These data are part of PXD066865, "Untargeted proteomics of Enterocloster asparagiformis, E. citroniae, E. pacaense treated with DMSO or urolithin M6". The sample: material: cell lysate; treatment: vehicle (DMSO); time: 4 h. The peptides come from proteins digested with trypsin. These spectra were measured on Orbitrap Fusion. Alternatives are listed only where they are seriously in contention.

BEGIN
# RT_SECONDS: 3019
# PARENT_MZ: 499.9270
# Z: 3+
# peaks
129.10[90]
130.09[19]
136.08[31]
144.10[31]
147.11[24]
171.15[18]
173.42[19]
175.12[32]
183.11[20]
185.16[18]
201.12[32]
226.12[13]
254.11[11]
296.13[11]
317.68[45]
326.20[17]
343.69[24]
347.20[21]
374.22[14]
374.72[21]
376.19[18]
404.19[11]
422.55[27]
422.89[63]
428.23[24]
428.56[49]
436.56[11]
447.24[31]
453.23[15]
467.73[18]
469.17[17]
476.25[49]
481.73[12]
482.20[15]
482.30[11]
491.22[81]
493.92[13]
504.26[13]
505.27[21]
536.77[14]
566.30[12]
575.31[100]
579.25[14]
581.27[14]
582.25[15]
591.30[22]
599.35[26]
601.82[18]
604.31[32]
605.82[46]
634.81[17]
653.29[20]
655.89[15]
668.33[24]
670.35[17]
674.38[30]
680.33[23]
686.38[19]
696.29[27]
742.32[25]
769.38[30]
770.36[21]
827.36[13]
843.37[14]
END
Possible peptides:
  ASHADVDKVVEATR, 0.99
Mods: none
Calculated mass: 1496.7583 Da
Bond coverage: 11 of 13
Peptide ends: one end was not made by the enzyme
Order not shown by the fragments: A1-S2, A12-T13
Ions assigned:
y1: 175.12
b3: 296.13
y3: 347.20
y12(3+): 447.24
b9-18(2+): 453.23
y4: 476.25
b5: 482.20
p-18(3+): 493.92
y10(2+): 566.30
y5: 575.31
b6: 581.27
y11(2+): 601.82
y12(2+): 670.35
y6: 674.38
b7: 696.29